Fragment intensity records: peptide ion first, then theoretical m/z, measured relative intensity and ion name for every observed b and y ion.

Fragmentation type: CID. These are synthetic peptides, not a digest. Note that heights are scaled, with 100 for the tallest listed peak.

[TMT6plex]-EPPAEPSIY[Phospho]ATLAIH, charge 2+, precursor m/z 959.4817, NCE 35
340.198 <8> y3,
359.213 <51> b1,
453.282 <3> y4,
456.266 <7> b2,
534.760 <2> y9++,
553.318 <1> b3,
554.330 <10> y5,
583.286 <5> y10++,
624.355 <21> b4,
625.367 <12> y6,
683.326 <17> y12++,
731.853 <26> y13++,
753.398 <100> b5,
780.379 <86> y14++,
850.451 <7> b6,
868.396 <10> y7,
937.483 <58> b7,
981.481 <5> y8,
1050.567 <29> b8,
1068.513 <4> y9,
1165.565 <44> y10,
1293.597 <5> b9,
1294.608 <5> y11,
1364.634 <9> b10,
1365.645 <18> y12,
1462.698 <7> y13,
1465.681 <4> b11,
1559.750 <49> y14,
1578.765 <14> b12,
1649.802 <18> b13,
1762.887 <32> b14

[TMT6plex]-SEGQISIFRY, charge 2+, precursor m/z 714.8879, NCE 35
317.202 <10> b1,
338.182 <3> y2,
446.245 <25> b2,
463.758 <3> y7++,
485.251 <7> y3,
503.266 <7> b3,
598.335 <5> y4,
624.351 <100> b9++,
631.325 <39> b4,
685.367 <19> y5,
744.409 <24> b5,
798.451 <9> y6,
831.441 <29> b6,
926.509 <21> y7,
944.525 <28> b7,
983.531 <35> y8,
1091.593 <15> b8,
1112.573 <13> y9

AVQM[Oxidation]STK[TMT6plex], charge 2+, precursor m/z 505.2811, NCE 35
171.113 <3> b2,
299.171 <12> b3,
356.199 <2> y4++,
376.276 <36> y1,
420.228 <100> y5++,
446.207 <18> b4,
469.763 <9> y6++,
477.323 <29> y2,
533.239 <12> b5,
564.355 <29> y3,
634.286 <8> b6,
711.391 <33> y4,
839.449 <3> y5

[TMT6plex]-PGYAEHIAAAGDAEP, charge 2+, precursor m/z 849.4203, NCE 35
499.269 <4> b7++,
534.787 <2> b8++,
570.306 <4> b9++,
605.825 <7> b10++,
634.335 <3> b11++,
686.312 <1> y14++,
691.849 <16> b12++,
727.367 <15> b13++,
747.387 <2> b5,
791.889 <100> b14++,
814.394 <2> y9,
884.446 <1> b6,
997.530 <4> b7,
1068.568 <3> b8,
1139.605 <3> b9,
1210.642 <1> b10,
1382.690 <3> b12

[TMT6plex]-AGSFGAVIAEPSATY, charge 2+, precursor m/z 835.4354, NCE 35
283.129 <1> y2,
358.229 <1> b2,
538.251 <59> y5,
592.329 <1> b4,
649.351 <6> b5,
667.293 <18> y6,
720.388 <6> b6,
738.330 <20> y7,
819.456 <19> b7,
851.415 <11> y8,
932.540 <32> b8,
950.483 <3> y9,
1003.577 <30> b9,
1132.620 <100> b10,
1316.705 <2> b12,
1387.742 <4> b13

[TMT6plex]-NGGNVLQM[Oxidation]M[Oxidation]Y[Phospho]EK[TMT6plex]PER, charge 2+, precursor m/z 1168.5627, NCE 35
344.213 <8> b1,
401.214 <28> y3,
458.256 <7> b3,
572.299 <44> b4,
639.294 <2> y7++,
671.367 <42> b5,
712.811 <4> y8++,
758.472 <100> y4,
776.841 <5> y9++,
784.451 <71> b6,
833.383 <5> y10++,
882.917 <11> y11++,
887.515 <18> y5,
912.510 <73> b7,
939.938 <14> y12++,
968.459 <14> b12++,
996.960 <37> y14++,
1059.545 <43> b8,
1081.507 <59> b14++,
1130.544 <66> y6,
1206.581 <10> b9,
1277.580 <16> y7,
1424.615 <18> y8,
1449.610 <7> b10,
1552.674 <4> y9,
1578.653 <43> b11,
1665.758 <22> y10,
1764.826 <4> y11,
1878.869 <3> y12,
1935.911 <19> b12,
1992.912 <4> y14

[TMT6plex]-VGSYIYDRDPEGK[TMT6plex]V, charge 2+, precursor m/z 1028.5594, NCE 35
329.239 <2> b1,
386.260 <2> b2,
473.292 <4> b3,
475.344 <2> y2,
515.298 <3> y7++,
532.366 <17> y3,
636.355 <11> b4,
649.833 <4> b9++,
661.408 <2> y4,
749.440 <12> b5,
758.461 <100> y5,
762.880 <5> b11++,
792.417 <1> y11++,
864.444 <3> y13++,
873.488 <5> y6,
912.503 <7> b6,
970.020 <24> b13++,
1144.616 <3> y8,
1183.631 <5> b8,
1298.658 <88> b9,
1307.679 <5> y9,
1420.763 <2> y10,
1524.753 <9> b11,
1581.775 <1> b12,
1583.827 <1> y11,
1727.880 <4> y13

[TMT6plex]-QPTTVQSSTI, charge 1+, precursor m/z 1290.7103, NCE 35
358.229 <5> b1,
455.282 <2> b2,
535.272 <5> y5,
556.329 <17> b3,
634.341 <1> y6,
657.377 <49> b4,
735.388 <1> y7,
756.445 <95> b5,
884.504 <100> b6,
933.489 <85> y9,
971.536 <56> b7,
1058.568 <57> b8,
1159.616 <72> b9

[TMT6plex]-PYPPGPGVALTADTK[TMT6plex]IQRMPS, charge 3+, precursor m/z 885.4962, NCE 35
490.244 <25> y4,
544.826 <2> y7++,
587.339 <2> b3,
595.350 <28> y8++,
618.303 <3> y5,
652.863 <2> y9++,
688.382 <2> y10++,
731.387 <6> y6,
738.906 <5> y11++,
741.413 <8> b5,
795.448 <3> y12++,
830.966 <6> y13++,
838.466 <3> b6,
895.488 <7> b7,
909.011 <2> y15++,
957.538 <6> y16++,
962.551 <8> b15++,
986.048 <14> y17++,
994.556 <4> b8,
1019.093 <10> b16++,
1034.575 <16> y18++,
1065.593 <6> b9,
1083.122 <100> b17++,
1088.645 <2> y7,
1161.173 <5> b18++,
1164.633 <2> y20++,
1178.677 <2> b10,
1189.693 <10> y8,
1226.693 <6> b19++,
1304.719 <4> y9,
1375.756 <3> y10,
1465.789 <13> b13,
1476.804 <4> y11,
1589.888 <1> y12,
1660.925 <2> y13

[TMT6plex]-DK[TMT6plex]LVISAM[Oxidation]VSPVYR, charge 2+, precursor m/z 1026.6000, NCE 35
345.197 <5> b1,
534.303 <10> y4,
569.800 <1> y10++,
593.384 <1> b7++,
619.334 <3> y11++,
621.336 <8> y5,
666.902 <1> b8++,
675.876 <1> y12++,
702.455 <7> b2,
716.436 <2> b9++,
720.404 <3> y6,
759.952 <10> b10++,
808.478 <2> b11++,
815.539 <12> b3,
854.505 <100> y13++,
858.013 <6> b12++,
867.439 <4> y7,
914.608 <20> b4,
938.476 <8> y8,
939.544 <11> b13++,
1027.692 <1> b5,
1114.724 <8> b6,
1138.593 <12> y10,
1185.761 <3> b7,
1237.661 <6> y11,
1332.796 <4> b8,
1350.745 <4> y12,
1431.865 <7> b9,
1518.897 <4> b10,
1708.003 <4> y13,
1878.081 <10> b13

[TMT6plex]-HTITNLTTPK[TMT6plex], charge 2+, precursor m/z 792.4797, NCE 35
367.229 <17> b1,
376.276 <32> y1,
455.271 <2> b6++,
468.277 <15> b2,
473.328 <100> y2,
556.319 <5> b8++,
574.376 <20> y3,
581.361 <24> b3,
604.845 <10> b9++,
675.424 <32> y4,
682.409 <15> b4,
796.451 <7> b5,
902.551 <15> y6,
909.536 <27> b6,
1003.599 <32> y7,
1010.583 <15> b7,
1111.631 <22> b8,
1116.683 <15> y8,
1208.684 <5> b9,
1217.730 <24> y9

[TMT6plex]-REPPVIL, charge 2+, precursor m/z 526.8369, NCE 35
245.186 <7> y2,
344.254 <9> y3,
355.213 <12> b4++,
386.271 <21> b1,
404.748 <50> b5++,
441.307 <5> y4,
461.290 <100> b6++,
515.314 <34> b2,
538.360 <42> y5,
612.367 <2> b3,
667.403 <1> y6,
709.419 <3> b4,
808.488 <31> b5,
921.572 <5> b6